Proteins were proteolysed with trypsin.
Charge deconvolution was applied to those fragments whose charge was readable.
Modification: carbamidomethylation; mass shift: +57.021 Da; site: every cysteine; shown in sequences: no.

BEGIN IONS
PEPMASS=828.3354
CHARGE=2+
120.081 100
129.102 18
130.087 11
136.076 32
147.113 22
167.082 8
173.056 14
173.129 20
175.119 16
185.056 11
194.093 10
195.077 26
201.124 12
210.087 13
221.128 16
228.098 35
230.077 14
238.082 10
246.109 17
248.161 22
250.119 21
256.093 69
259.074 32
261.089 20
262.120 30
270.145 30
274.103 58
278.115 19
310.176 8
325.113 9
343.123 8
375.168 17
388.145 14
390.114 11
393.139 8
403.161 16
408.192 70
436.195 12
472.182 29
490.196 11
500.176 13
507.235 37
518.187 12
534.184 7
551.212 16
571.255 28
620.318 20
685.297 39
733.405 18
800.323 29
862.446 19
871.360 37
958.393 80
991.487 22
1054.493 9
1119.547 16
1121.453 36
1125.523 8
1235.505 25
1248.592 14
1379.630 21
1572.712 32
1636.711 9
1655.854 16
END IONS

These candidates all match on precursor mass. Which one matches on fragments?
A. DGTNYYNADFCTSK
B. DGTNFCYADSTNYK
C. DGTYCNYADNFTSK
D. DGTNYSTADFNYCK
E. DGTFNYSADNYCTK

E. Match counts for b and y ions: 5 for A, 6 for B, 3 for C, 5 for D and 12 for E.

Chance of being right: 0.99
Annotated peaks: y1 = 147.113 | y2 = 248.161 | y3 = 408.192 | y4 = 571.255 | y5 = 685.297 | y6 = 800.323 | y7 = 871.360 | y8 = 958.393 | y9 = 1121.453 | y10 = 1235.505 | b2 = 173.056 | b3 = 274.103 | y1-18 = 129.102 | y1-17 = 130.087 | b3-18 = 256.093 | b4-18 = 403.161 | b5-17 = 518.187 | a3 = 246.109 | int(DN) = 230.077 | int(NY-28) = 250.119 | int(FN) = 262.120 | int(NY) = 278.115 | int(SADN) = 388.145 | int(DNY) = 393.139 | imm F = 120.081 | imm Y = 136.076